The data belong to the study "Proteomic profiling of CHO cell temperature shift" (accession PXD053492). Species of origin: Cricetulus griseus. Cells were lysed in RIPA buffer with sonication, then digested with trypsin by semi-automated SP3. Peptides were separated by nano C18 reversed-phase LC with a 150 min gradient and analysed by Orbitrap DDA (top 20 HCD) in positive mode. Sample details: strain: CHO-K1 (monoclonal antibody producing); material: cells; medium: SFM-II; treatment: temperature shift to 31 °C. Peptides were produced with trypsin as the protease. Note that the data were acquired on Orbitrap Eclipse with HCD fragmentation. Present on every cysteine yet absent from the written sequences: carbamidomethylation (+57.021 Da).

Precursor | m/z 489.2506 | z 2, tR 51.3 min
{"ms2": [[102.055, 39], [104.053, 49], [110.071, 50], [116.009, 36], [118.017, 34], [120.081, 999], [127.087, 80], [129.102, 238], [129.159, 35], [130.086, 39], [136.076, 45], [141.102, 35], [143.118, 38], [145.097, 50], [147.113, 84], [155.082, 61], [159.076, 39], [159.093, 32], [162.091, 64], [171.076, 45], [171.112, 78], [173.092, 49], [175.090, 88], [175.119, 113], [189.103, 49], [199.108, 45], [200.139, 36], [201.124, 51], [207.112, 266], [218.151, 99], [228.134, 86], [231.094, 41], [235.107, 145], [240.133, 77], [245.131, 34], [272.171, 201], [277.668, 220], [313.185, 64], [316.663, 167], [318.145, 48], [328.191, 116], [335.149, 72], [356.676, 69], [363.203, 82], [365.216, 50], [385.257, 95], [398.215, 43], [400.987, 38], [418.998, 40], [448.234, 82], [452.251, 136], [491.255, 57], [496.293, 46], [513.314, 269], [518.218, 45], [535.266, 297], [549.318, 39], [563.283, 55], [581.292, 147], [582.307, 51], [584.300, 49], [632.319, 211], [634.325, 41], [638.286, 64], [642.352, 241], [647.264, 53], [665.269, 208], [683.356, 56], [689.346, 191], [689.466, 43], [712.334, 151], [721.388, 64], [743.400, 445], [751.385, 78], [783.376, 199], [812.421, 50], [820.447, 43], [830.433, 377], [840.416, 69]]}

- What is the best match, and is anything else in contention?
    FSTEQLPR (90%)

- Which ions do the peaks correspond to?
  175.119: y1
272.171: y2
385.257: y3
513.314: y4
642.352: y5
743.400: y6
830.433: y7
235.107: b2
496.293: y4-NH3
363.203: y6-H2O^2
812.421: y7-H2O
318.145: b3-H2O
207.112: a2
102.055: immonium E
120.081: immonium F
Apparently also in the isolation window: TPGKEAVAMESFAK, charge 3, m/z 489.25; its peaks: y1 147.113, b2 199.108, y2 218.151, y3 365.216, y4 452.251, y5 581.292, b6 584.300, y6 712.334